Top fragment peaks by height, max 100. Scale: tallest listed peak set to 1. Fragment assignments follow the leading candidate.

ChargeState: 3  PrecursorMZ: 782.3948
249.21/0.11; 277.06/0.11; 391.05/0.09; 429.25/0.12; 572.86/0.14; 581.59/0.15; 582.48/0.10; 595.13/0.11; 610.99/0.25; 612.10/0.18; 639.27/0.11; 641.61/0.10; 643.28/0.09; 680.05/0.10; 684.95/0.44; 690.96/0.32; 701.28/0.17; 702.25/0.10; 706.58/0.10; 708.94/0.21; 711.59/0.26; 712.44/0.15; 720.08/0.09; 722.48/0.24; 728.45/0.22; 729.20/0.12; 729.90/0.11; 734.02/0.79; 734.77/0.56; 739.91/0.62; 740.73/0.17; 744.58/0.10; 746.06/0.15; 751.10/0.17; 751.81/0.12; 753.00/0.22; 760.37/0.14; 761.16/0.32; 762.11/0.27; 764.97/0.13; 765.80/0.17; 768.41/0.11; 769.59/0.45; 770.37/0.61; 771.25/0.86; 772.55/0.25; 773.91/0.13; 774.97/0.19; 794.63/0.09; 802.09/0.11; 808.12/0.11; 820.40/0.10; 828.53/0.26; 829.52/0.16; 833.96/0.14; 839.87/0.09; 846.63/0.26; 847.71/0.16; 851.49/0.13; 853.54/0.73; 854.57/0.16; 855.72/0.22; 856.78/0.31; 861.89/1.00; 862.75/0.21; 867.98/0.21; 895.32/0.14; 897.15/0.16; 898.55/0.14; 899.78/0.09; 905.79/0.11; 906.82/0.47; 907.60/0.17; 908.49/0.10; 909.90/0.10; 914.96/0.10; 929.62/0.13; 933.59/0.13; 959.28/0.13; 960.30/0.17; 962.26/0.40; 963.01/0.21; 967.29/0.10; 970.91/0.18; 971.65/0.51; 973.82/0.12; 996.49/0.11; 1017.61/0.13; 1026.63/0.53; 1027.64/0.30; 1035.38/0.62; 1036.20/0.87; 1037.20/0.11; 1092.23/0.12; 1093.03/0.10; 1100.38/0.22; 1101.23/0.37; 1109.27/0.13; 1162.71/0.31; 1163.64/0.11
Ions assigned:
a2+ 249.21
b2+ 277.06
y4+ 429.25
b11++ 708.94
b18+++ 734.02
y7+ or y12++ 769.59
y14++ 855.72
y8+ 929.62
b15++ 959.28
y17++ 1035.38
b17++ 1036.20
b18++ 1100.38
ID: YLEETGDHRWEC[Carbamidomethyl]LVKPGKK [firm, 99%]
PTMs: carbamidomethylation on C12
Theoretical neutral mass: 2344.1634 Da
Explained intensity: 17%
Bond coverage: 6 of 18
Taxon: Chlamydomonas reinhardtii
Precursor neutral mass: 2344.163 Da
Order taken from the database: Y1-L2, E3-T5, G6-E11, C12-K15, P16-G17

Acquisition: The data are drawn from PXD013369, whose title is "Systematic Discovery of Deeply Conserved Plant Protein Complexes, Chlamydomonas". The sample is from Chlamydomonas reinhardtii. Experimental condition: run type: fraction series; strain: UTEX 2337 (cell wall-less); material: whole cells; extract: nuclear extract (CelLytic PN kit); method: size exclusion fractionation (BioSep-SEC-s4000), Orbitrap Fusion; fraction: 27. The digest was prepared with trypsin. Fragment m/z values are accurate only to about 0.5.